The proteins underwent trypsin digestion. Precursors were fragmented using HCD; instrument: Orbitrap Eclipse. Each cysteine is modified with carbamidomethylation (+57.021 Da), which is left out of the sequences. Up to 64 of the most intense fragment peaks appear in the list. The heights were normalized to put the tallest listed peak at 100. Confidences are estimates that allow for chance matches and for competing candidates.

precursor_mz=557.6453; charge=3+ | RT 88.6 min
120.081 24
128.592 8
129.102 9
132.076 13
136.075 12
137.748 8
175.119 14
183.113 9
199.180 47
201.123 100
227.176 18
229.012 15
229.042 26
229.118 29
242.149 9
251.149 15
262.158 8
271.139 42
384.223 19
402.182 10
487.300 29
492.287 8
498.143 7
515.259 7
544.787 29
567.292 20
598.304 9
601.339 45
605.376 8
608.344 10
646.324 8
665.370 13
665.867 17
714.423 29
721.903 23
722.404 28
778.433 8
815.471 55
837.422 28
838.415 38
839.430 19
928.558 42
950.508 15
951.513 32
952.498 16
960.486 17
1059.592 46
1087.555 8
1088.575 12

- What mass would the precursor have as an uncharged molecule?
  1669.914 Da; that is (m/z − 1.00728) times 3.

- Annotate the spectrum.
  201.123 (a2); 815.471 (y7); 199.180 (int. LI-CO); 1059.592 (y9); 601.339 (y5); 271.139 (int. NK[+27.9949]); 928.558 (y8); 714.423 (y6); 229.118 (b2); 487.300 (y4); 722.404 (y12^2 isotope); 721.903 (y12^2); 384.223 (int. INK[+27.9949]); 839.430 (b7-NH3); 227.176 (int. LI); 665.867 (y11^2 isotope); 175.119 (y1); 665.370 (y11^2); 402.182 (int. NK[+27.9949]M); 608.344 (y10^2); 515.259 (int. INK[+27.9949]M)

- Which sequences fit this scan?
  1) DLINK[+27.9949]MLTINPSKR [90%]

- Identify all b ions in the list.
  b2.